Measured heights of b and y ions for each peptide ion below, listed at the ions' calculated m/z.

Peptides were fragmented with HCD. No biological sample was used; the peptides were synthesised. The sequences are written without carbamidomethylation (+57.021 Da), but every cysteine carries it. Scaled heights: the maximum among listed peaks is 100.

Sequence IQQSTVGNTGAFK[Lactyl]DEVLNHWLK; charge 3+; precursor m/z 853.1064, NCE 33
147.11 74 y1
242.15 100 b2
260.20 30 y2
370.21 18 b3
446.28 24 y3
583.34 32 y4
697.38 22 y5
810.46 42 y6
1153.60 72 y9
1353.72 52 y10
1500.78 43 y11

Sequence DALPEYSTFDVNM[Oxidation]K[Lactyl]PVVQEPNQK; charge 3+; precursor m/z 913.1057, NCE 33
147.11 20 y1
187.07 31 b2
275.17 7 y2
300.16 14 b3
372.19 35 y6²⁺
389.21 6 y3
486.27 76 y4
615.31 12 y5
743.37 26 y6
842.44 22 y7
941.51 10 y8
1038.56 100 y9
1238.67 15 y10

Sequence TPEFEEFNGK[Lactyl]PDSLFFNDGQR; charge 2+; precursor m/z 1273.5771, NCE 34
175.12 15 y1
199.11 14 b2
328.15 18 b3
360.20 52 y3
475.22 12 b4
475.23 12 y4
589.27 12 y5
604.26 13 b5
733.30 16 b6
736.34 17 y6
883.41 17 y7
996.49 4 y8
1051.44 4 b9
1083.52 34 y9
1198.55 5 y10
1295.60 100 y11
1495.72 10 y12
1552.74 15 y13
1666.78 14 y14
1813.85 4 y15
1942.89 4 y16

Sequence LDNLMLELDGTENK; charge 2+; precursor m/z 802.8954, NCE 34
147.11 9 y1
229.12 32 b2
261.16 24 y2
343.16 100 b3
390.20 10 y3
456.25 22 b4
491.25 9 y4
548.27 52 y5
587.29 9 b5
663.29 32 y6
700.37 3 b6
776.38 35 y7
905.42 48 y8
1018.51 72 y9
1149.55 61 y10
1262.63 9 y11
1376.67 4 y12
1491.70 5 y13

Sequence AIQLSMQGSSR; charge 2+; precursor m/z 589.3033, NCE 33
175.12 14 y1
185.13 26 b2
262.15 4 y2
313.19 41 b3
333.16 1 y6²⁺
349.18 6 y3
406.20 26 y4
426.27 5 b4
513.30 2 b5
534.26 23 y5
665.30 28 y6
752.34 100 y7
865.42 75 y8
993.48 45 y9

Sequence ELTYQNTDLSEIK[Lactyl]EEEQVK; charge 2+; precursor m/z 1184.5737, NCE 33
147.11 14 y1
243.13 100 b2
246.18 14 y2
344.18 34 b3
503.28 38 y4
632.33 21 y5
702.37 21 y11²⁺
761.37 67 y6
961.48 72 y7
1074.57 26 y8
1203.61 33 y9
1290.64 51 y10
1403.73 37 y11
1518.75 25 y12
1619.80 23 y13
1733.84 24 y14

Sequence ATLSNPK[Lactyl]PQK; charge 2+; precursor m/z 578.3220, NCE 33
147.11 16 y1
173.09 24 b2
275.17 5 y2
286.18 2 b3
335.20 6 y5²⁺
372.22 100 y3
392.22 3 y6²⁺
487.25 2 b5
492.28 1 y8²⁺
572.34 8 y4
669.39 72 y5
783.44 24 y6
784.42 10 b7
870.47 54 y7
983.55 23 y8

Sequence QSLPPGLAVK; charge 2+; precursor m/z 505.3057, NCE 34
147.11 20 y1
216.10 12 b2
246.18 6 y2
292.69 4 y6²⁺
317.22 5 y3
329.18 10 b3
341.22 38 y7²⁺
487.32 5 y5
584.38 42 y6
681.43 100 y7
794.51 10 y8
881.55 4 y9

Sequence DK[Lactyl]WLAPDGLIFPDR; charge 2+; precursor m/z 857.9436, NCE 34
175.12 24 y1
290.15 1 y2
316.15 83 b2
387.20 21 y3
502.23 58 b3
515.27 1 y9²⁺
534.27 18 y4
550.79 1 y10²⁺
591.31 1 b10²⁺
615.31 14 b4
647.35 5 y5
686.35 7 b5
760.44 1 y6
817.46 45 y7
932.48 5 y8
1029.54 100 y9
1100.57 51 y10
1213.66 29 y11
1399.74 14 y12

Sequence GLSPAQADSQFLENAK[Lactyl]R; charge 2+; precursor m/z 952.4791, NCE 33
171.11 48 b2
175.12 100 y1
258.14 32 b3
355.20 9 b4
375.24 25 y2
426.23 10 b5
446.27 26 y3
554.29 9 b6
560.32 67 y4
689.36 62 y5
802.44 61 y6
823.91 13 y14²⁺
949.51 65 y7
1077.57 18 y8
1164.60 69 y9
1279.63 75 y10
1350.66 69 y11
1478.72 14 y12
1549.76 13 y13

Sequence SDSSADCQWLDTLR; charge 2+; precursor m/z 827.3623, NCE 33
175.12 100 y1
203.07 14 b2
288.20 11 y2
389.25 10 y3
504.28 9 y4
617.36 13 y5
803.44 13 y6
931.50 13 y7
1091.53 14 y8
1206.56 27 y9
1277.59 8 y10
1364.63 6 y11

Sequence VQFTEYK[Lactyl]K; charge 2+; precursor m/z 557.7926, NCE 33
147.11 15 y1
228.13 52 b2
347.23 37 y2
370.69 2 y5²⁺
375.20 4 b3
476.25 2 b4
510.29 31 y3
605.29 1 b5
639.33 16 y4
740.38 36 y5
768.36 1 b6
887.45 100 y6
1015.51 5 y7

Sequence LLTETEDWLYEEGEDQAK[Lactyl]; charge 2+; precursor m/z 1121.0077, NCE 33
227.18 35 b2
977.41 38 y8
1140.47 100 y9
1253.55 67 y10
1554.66 40 y12

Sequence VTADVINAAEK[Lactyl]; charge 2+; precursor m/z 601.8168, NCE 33
201.12 79 b2
219.13 8 y1
272.16 22 b3
348.18 15 y2
387.19 28 b4
419.21 23 y3
466.24 22 y8²⁺
486.26 32 b5
552.28 9 y10²⁺
604.29 62 y5
717.38 54 y6
816.45 30 y7
931.47 58 y8
1002.51 100 y9
1103.56 34 y10